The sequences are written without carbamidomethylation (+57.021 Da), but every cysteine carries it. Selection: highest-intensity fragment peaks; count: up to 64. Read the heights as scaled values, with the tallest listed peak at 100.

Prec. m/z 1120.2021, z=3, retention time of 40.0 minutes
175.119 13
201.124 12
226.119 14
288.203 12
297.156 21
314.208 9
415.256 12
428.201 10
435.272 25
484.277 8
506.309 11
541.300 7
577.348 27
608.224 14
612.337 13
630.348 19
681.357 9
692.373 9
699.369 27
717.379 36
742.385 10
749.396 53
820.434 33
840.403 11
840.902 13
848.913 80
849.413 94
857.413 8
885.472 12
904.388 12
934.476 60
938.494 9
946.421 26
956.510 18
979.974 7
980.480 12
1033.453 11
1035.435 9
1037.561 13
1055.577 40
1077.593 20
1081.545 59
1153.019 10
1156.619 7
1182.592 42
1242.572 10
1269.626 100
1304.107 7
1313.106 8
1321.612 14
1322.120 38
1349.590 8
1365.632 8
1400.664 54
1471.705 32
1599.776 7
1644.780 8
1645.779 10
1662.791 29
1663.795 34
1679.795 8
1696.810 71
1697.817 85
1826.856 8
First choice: SLITSGASPAAVTTM(+15.99)EEPQAMSTFNAGDAAFLR
Certainty: secure, 99%
Close rivals: none close
Mods: oxidation on M15
Formula: C143H228N38O51S2
Calculated monoisotopic mass: 3357.5857 Da
Share of listed intensity explained: 86%
Measured neutral mass: 3357.584 Da
Assignments: 175.119 = y1, 201.124 = b2, 226.119 = internal PQ, 288.203 = y2, 297.156 = internal PQA, 314.208 = b3, 415.256 = b4, 435.272 = y3, 484.277 = b5-18, 506.309 = y4, 541.300 = b6-18, 577.348 = y5, 612.337 = b7-18, 630.348 = b7, 692.373 = y6, 699.369 = b8-18, 717.379 = b8, 749.396 = y7, 820.434 = y8, 840.403 = y16-17(2+), 840.902 = y16-17(2+)+i, 848.913 = y16(2+), 849.413 = y16(2+)+i, 885.472 = b10, 934.476 = y9, 938.494 = b11-18, 956.510 = b11, 1037.561 = b12-18, 1055.577 = b12, 1081.545 = y10, 1156.619 = b13, 1182.592 = y11, 1269.626 = y12, 1313.106 = y25-17(2+), 1321.612 = y25(2+), 1322.120 = y25(2+)+i, 1400.664 = y13, 1471.705 = y14, 1644.780 = b17-18, 1645.779 = b17-18+i, 1662.791 = b17, 1663.795 = b17+i, 1679.795 = y16-17, 1696.810 = y16, 1697.817 = y16+i

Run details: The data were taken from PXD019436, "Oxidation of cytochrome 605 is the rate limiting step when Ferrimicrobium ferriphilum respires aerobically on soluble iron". The sample originates from Ferrimicrobium acidiphilum DSM 19497. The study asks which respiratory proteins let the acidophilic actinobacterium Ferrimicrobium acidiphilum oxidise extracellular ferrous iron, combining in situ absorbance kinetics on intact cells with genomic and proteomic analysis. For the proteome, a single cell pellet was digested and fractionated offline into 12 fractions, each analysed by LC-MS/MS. The sample: strain: DSM 19497; material: cells. The digesting enzyme was trypsin. The fragmentation method was HCD, and the measurements were made on Orbitrap Fusion.